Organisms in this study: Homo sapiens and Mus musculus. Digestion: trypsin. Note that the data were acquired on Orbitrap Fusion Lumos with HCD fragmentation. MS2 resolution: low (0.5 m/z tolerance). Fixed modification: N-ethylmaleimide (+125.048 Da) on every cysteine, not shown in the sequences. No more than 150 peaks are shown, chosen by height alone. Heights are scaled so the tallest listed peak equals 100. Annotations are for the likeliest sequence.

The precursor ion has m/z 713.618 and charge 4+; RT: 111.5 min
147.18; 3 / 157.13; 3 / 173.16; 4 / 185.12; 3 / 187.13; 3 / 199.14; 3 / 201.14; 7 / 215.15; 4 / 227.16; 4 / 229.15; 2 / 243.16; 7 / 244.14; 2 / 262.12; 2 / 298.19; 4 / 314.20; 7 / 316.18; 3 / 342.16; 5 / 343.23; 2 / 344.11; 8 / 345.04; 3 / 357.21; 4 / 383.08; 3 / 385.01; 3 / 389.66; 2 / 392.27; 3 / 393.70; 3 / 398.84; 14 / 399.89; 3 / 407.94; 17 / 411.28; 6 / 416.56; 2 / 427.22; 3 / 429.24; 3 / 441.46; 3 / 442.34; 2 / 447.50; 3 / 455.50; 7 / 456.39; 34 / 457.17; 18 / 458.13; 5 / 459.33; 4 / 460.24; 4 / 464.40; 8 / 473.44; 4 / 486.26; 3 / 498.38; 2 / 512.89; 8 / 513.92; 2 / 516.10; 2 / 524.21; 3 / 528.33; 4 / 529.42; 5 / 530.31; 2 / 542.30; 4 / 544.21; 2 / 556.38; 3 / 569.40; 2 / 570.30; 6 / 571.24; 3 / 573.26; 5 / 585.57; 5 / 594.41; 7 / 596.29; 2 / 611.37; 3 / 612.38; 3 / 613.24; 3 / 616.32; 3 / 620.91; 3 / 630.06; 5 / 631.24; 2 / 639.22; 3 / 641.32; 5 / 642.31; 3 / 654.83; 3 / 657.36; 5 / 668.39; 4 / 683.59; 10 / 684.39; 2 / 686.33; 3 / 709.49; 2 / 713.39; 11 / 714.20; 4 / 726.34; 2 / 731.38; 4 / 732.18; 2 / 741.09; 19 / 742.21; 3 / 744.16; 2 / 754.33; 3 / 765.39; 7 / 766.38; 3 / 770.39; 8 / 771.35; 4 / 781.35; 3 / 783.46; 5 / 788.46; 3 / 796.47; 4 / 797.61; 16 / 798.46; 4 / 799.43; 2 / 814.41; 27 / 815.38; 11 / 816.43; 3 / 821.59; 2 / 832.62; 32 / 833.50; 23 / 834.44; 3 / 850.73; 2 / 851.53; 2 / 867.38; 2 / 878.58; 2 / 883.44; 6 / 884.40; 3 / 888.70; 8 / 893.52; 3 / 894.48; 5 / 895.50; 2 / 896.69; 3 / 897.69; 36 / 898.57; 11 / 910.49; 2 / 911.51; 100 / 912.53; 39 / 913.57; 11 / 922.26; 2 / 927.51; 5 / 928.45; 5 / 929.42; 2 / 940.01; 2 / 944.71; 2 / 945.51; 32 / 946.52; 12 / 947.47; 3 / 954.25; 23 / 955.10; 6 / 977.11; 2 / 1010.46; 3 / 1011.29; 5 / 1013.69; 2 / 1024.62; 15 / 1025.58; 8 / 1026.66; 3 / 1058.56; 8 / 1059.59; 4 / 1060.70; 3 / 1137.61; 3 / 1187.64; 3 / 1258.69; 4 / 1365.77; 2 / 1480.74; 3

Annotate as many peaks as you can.
y8 at 911.51, y8 isotope at 912.53, y15²⁺ at 897.69, y8²⁺ at 456.39, y14²⁺ or b9 at 832.62, b10 at 945.51, y7 or b9-H2O at 814.41, y16²⁺ at 954.25, y12²⁺ at 741.09, y7²⁺ or b9-H2O²⁺ at 407.94, y13²⁺ at 797.61, y9 at 1024.62, b10 isotope at 946.52, y11²⁺ at 683.59, y9 isotope at 1025.58, b11 at 1058.56, y9²⁺ at 512.89, b10-H2O at 927.51, b6 at 573.26, b11 isotope at 1059.59, b13 at 1258.69, b8 at 731.38, y7-H2O at 796.47, b2-NH3 at 227.16, y5 at 616.32, y12 at 1480.74, b5 at 486.26, b12 at 1187.64, y1 at 147.18, y8-H2O at 893.52, y10 at 1137.61, y2 at 262.12, y11 at 1365.77

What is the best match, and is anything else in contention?
KDGNASGTTLLEALDCILPPTRPTDK
Reliability: 99%

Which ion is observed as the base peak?
Peak m/z 911.51 -> y8: the last 8 residues (PPTRPTDK), charge 1+.

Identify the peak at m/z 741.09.
The m/z 741.09 peak is y12²⁺, meaning the last 12 residues (DCILPPTRPTDK), charge 2+.

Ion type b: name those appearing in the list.
b5, b6, b8, b10, b11, b12 and b13.

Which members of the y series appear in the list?
y1, y2, y5, y8, y9, y10, y11, y12, y13, y15 and y16.